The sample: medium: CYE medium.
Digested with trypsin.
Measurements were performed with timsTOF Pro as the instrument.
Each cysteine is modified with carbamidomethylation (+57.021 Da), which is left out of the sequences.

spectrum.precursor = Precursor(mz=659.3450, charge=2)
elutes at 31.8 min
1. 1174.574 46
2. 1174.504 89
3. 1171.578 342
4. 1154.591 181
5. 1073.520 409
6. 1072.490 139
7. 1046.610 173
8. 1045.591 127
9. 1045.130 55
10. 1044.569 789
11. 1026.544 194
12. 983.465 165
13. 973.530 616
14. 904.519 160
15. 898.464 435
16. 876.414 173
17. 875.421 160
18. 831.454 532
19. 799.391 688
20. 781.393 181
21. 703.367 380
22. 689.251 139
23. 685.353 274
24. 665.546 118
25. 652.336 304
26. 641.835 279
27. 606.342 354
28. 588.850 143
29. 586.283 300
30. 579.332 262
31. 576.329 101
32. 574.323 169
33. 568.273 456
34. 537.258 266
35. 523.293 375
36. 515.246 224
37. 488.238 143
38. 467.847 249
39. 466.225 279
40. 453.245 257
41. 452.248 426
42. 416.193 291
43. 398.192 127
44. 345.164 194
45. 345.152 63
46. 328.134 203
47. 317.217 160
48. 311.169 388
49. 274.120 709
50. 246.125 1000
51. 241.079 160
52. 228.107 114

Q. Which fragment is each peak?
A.
246.125  a2
274.120  b2
317.217  y3
345.164  b3
398.192  b4-H2O
416.193  b4
574.323  y6
579.332  y12²⁺
586.283  b12²⁺
685.353  y7-H2O
703.367  y7
831.454  y8
973.530  y10
983.465  b10-H2O
1026.544  y11-H2O
1044.569  y11
1072.490  b11
1171.578  b12

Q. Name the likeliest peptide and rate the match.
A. CLAAAKEEGAAVK (prob. 99%)

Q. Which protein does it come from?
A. Small ribosomal subunit protein uS7 (rpsG, A5FMY4), residues 126 to 138.